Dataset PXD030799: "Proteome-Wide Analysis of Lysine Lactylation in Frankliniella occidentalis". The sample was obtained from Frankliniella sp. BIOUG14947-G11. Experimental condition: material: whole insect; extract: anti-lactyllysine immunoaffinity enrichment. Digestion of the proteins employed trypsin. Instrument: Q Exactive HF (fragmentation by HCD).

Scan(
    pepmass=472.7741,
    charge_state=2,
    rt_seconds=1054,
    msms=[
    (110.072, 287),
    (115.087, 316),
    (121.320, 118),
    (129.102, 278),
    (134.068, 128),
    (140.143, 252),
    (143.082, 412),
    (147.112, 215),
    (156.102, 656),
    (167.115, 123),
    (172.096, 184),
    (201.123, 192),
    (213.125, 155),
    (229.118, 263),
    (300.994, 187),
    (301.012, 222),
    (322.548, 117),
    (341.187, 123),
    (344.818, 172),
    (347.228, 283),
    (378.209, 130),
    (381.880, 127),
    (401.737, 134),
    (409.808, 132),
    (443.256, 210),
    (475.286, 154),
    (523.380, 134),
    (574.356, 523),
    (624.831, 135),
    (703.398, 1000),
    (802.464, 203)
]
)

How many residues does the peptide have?
Its length is 8 residues.

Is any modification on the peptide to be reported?
Yes, it has lactylation on K7.

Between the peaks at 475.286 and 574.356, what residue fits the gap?
The gap is 99.070, which matches valine (V), residue mass 99.068.

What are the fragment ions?
a2 (115.087), y1-H2O (129.102), b2 (143.082), y1 (147.112), int VE-CO (201.123), int VE (229.118), y2 (347.228), y6++ (401.737), y3 (475.286), y4 (574.356), y5 (703.398), y6 (802.464)

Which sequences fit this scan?
AAVEVQK(lac)K [strong]